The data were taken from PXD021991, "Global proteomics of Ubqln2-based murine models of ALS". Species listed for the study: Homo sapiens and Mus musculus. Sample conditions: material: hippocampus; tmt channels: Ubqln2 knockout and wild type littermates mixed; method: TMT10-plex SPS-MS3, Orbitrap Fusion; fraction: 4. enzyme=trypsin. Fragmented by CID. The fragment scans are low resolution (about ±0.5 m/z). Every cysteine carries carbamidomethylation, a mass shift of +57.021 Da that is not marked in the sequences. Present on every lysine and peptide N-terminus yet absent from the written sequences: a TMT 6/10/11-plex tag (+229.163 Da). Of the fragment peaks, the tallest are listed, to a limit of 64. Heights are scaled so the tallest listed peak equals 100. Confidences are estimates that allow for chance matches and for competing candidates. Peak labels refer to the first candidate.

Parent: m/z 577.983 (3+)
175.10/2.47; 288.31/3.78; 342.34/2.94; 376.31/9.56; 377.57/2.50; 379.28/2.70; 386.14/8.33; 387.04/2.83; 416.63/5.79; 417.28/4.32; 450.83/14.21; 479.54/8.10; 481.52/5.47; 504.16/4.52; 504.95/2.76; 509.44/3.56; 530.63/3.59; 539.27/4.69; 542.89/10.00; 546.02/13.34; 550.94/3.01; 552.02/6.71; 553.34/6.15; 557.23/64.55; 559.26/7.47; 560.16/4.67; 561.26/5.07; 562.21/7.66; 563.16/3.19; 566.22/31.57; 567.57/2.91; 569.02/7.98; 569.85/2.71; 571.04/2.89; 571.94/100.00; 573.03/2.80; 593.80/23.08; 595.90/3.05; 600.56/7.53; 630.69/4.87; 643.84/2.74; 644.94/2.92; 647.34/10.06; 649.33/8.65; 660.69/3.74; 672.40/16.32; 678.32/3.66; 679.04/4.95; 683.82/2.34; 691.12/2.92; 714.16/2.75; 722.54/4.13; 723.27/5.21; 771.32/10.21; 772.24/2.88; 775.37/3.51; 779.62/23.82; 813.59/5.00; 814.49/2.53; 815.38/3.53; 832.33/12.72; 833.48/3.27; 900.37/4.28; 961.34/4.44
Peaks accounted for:
y1 175.10
y4 546.02
y5 647.34
y6 775.37
y7 832.33
y7²⁺ 416.63
y8 961.34
b3 559.26
b4 672.40
b5 771.32
b5²⁺ 386.14
b6 900.37
b6²⁺ 450.83
b7²⁺ 479.54
b9²⁺ 593.80
b12²⁺ 779.62
b10-H2O²⁺ 649.33
precursor-H2O³⁺ 571.94
b5+i 772.24
y7+i 833.48
Suggested sequence: ETVIVEGQTEEIR (confidence 99%)
Calculated monoisotopic mass: 1730.9253 Da | Cleavages seen: 8 of 12 | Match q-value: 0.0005 | Neutral mass: 1730.927 Da